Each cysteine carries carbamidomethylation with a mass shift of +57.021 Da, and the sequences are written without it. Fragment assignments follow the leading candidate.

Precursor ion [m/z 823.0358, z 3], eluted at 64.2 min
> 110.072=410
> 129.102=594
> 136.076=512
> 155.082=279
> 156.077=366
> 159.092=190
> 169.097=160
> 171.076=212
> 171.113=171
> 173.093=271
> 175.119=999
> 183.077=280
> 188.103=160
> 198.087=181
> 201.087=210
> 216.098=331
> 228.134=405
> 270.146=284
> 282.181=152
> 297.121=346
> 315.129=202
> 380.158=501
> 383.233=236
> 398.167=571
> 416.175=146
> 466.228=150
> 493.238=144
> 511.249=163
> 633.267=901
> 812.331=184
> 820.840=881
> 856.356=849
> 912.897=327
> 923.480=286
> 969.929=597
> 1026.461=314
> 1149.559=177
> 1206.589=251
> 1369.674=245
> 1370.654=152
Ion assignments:
175.119  y1
633.267  y10²⁺
820.840  y13²⁺
856.356  y14²⁺
912.897  y15²⁺
969.929  y16²⁺
1026.461  y17²⁺
201.087  b2
315.129  b3
416.175  b4
812.331  y13-NH3²⁺
183.077  b2-H2O
297.121  b3-H2O
398.167  b4-H2O
511.249  b5-H2O
173.093  a2
169.097  internal AP
188.103  internal NT-CO
198.087  internal NT-H2O
216.098  internal NT
228.134  internal LN
282.181  internal LAP
136.076  Y immonium
159.092  W immonium
Sequence: EANTLNLAPYDACWNACRGDR
Assignment confidence: highly likely, 90%
Competing matches: -
Formula: C102H155N33O35S2; Precursor mass error: +2.1 ppm; Protein match: Translation initiation factor eIF2B subunit gamma (EIF2B3, Q9NR50); Precursor neutral mass: 2466.086 Da

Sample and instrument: The sample analysed here came from Homo sapiens. Sample conditions: material: colon tissue; method: LC-MS/MS, Q Exactive HF. Cleaved with trypsin. Fragmentation method: HCD.